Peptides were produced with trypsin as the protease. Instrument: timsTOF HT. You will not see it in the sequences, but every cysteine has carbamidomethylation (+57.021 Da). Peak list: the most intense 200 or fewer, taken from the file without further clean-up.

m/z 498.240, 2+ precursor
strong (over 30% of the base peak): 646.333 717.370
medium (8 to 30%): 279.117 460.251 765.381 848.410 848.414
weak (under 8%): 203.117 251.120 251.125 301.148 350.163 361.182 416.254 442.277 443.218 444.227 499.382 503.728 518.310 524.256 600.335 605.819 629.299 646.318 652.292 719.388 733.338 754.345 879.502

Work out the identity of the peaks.
361.182 is y(3) +DAR, 460.251 is y(4) +V, 646.333 is y(5) +W, 717.370 is y(6) +A, 848.410 is y(7) +M, 279.117 is b(2) +FM, 629.299 is y(5)-NH3, 251.120 is a(2)

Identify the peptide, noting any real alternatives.
FMAWVDAR
Assignment confidence: 99%
Competing matches: none close

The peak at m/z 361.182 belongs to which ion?
At m/z 361.182 the ion is y(3), which denotes the last 3 residues (DAR), charge 1+.